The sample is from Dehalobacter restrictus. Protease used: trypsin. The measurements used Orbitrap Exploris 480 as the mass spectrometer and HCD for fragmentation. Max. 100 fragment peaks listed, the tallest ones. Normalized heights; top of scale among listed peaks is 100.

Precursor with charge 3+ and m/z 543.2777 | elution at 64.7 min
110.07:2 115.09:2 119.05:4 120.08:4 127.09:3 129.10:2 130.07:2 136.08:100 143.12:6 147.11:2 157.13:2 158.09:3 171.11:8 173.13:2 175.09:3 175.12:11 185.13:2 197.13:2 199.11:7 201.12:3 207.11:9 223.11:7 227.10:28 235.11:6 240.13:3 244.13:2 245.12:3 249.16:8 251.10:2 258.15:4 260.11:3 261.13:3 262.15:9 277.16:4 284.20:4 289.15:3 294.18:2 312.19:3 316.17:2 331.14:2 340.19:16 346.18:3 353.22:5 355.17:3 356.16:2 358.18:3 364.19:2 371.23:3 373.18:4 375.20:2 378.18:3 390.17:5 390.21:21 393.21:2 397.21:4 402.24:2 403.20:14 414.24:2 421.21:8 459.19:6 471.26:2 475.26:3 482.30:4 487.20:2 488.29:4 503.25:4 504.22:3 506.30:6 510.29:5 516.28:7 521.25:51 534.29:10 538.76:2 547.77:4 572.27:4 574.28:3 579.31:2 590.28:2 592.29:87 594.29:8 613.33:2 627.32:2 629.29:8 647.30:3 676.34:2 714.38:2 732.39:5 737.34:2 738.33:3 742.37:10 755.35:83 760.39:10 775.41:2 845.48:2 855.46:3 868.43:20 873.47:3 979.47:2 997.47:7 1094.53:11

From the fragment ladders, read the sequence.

Charge 3+ and m/z 543.2777 put the neutral mass of the precursor at 1626.811 Da.

y series, read from the C-terminus, beginning at water plus a proton (19.018):
y1 175.12: +156.10 = R
y2 262.15: +87.03 = S
y3 390.21: +128.06 = Q
y4 521.25: +131.04 = M
y5 592.29: +71.04 = A
y6 755.35: +163.06 = Y
y7 868.43: +113.08 = L/I
y8 997.47: +129.04 = E
y9 1094.53: +97.06 = P
Last y ion to whole peptide (MH+): 533.29 = residues not identified by this step

b series read N-terminus first; origin at a proton (1.007):
b2 171.11: +170.10 = maybe A + V, or G + L/I; order not shown
b3 284.20: +113.09 = L/I
b4 371.23: +87.03 = S
b5 534.29: +163.06 = Y
b7 760.39: +226.10 = maybe E + P; order not shown
b8 873.47: +113.08 = L/I

That gives [170.10]LSYPELYAMQSR; these steps do not settle the rest. Any L could be I.

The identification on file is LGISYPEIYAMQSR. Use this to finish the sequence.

170.10 Da is LG, whose residues add up to 170.106.
Whole peptide: calculated 1626.808 Da, measured 1626.811.

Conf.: 99%
Fragment annotation:
ion	m/z
Y immonium	136.08
a2	143.12
y1-NH3	158.09
b2	171.11
int. IS-CO	173.13
y1	175.12
int. PE-CO	199.11
int. IS	201.12
int. YA-CO	207.11
int. SY-CO	223.11
int. PE	227.10
int. YA	235.11
int. GIS-H2O	240.13
y2-NH3	245.12
int. IY-CO	249.16
int. SY	251.10
int. GIS	258.15
int. MQ	260.11
y4^2+	261.13
y2	262.15
int. IY	277.16
b3	284.20
int. AMQ	331.14
int. PEI	340.19
int. ISY-H2O	346.18
b4-H2O	353.22
int. ISY	364.19
b4	371.23
y3-NH3	373.18
y6^2+	378.18
int. YPE	390.17
y3	390.21
int. GISY	421.21
int. YPEI	503.25
y4-NH3	504.22
a5	506.30
b5-H2O	516.28
y4	521.25
b5	534.29
y9-H2O^2+	538.76
y9^2+	547.77
y5-H2O	574.28
y5	592.29
b6-H2O	613.33
a7	732.39
y6-H2O	737.34
y6-NH3	738.33
b7-H2O	742.37
y6	755.35
b7	760.39
a8	845.48
b8-H2O	855.46
y7	868.43
b8	873.47
y8-H2O	979.47
y8	997.47
y9	1094.53